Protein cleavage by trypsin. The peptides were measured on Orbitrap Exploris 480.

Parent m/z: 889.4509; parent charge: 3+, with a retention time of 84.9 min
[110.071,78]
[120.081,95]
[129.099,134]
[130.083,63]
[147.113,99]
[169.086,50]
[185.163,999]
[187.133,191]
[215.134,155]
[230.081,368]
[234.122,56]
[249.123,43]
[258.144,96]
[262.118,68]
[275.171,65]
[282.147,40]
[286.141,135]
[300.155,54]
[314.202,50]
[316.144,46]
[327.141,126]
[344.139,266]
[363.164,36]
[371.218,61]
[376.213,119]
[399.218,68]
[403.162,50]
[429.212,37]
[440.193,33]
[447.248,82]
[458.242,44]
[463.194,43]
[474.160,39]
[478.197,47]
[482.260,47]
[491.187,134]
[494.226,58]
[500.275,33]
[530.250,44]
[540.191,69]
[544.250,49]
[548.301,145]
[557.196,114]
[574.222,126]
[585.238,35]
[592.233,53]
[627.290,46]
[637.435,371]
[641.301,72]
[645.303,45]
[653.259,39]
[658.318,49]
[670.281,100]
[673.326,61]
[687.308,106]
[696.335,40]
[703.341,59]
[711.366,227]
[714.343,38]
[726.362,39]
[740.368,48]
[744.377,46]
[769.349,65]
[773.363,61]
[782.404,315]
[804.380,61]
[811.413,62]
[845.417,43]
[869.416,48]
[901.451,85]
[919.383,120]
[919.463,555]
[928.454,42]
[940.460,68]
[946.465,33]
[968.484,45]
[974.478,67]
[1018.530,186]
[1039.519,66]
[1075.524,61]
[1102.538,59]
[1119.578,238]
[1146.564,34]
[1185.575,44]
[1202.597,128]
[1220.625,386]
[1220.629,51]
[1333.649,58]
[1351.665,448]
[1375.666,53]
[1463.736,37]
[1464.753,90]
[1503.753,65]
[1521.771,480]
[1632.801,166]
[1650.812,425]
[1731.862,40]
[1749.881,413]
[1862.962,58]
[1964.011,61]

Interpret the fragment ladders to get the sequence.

Precursor neutral mass is 2665.331 Da (m/z 889.4509, charge state 3+).

y ions: C-terminus first, starting mass water plus a proton (19.018):
y1 147.113: +128.095 = K
y2 275.171: +128.058 = Q
y(n) 548.301: +273.130 = a gap that fits S + W (order open)
y(n) 711.366: +163.065 = Y
y(n) 782.404: +71.038 = A
y(n) 919.463: +137.059 = H
y(n) 1018.530: +99.067 = V
y(n) 1119.578: +101.048 = T
y(n) 1220.625: +101.047 = T
y(n) 1351.665: +131.040 = M
y(n) 1464.753: +113.088 = L/I
y(n) 1521.771: +57.018 = G
y(n) 1650.812: +129.041 = E
y(n) 1749.881: +99.069 = V
y(n) 1862.962: +113.081 = L/I
y(n) 1964.011: +101.049 = T
Intact peptide (MH+) less the final y ion: 702.33 = an unassigned stretch

From a start of one proton (1.007), the b ions read from the N-terminal end:
b(n) 703.341: +702.334 = an unassigned stretch
b(n) 804.380: +101.039 = T
b(n) 1202.597: +398.217 = an unassigned stretch

So far the sequence reads [gap 702.334]TLVEGLMTTVHAY[gap 273.130]QK, with masses in place of the unread parts. Any L could be I.

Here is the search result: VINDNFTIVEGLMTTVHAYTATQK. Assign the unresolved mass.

Gap 702.334 -> VINDNF (702.334)
Gap 273.130 -> TAT (273.132)
Calculated mass 2665.342 Da; observed 2665.331 Da.

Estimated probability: 0.99
Interpreted peaks: 110.071 (imm(H)); 120.081 (imm(F)); 147.113 (y(1)); 185.163 (a(2)); 234.122 (int NF-28); 249.123 (int FT); 258.144 (y(2)-17); 262.118 (int NF); 275.171 (y(2)); 282.147 (int EGL-18); 286.141 (int VEG); 300.155 (int EGL); 363.164 (int NFT); 491.187 (int NDNF); 548.301 (y(5)); 703.341 (b(6)); 711.366 (y(6)); 782.404 (y(7)); 804.380 (b(7)); 901.451 (y(8)-18); 919.463 (y(8)); 1018.530 (y(9)); 1119.578 (y(10)); 1185.575 (b(11)-17); 1202.597 (b(11)); 1220.625 (y(11)); 1333.649 (y(12)-18); 1351.665 (y(12)); 1464.753 (y(13)); 1503.753 (y(14)-18); 1521.771 (y(14)); 1632.801 (y(15)-18); 1650.812 (y(15)); 1731.862 (y(16)-18); 1749.881 (y(16)); 1862.962 (y(17)); 1964.011 (y(18))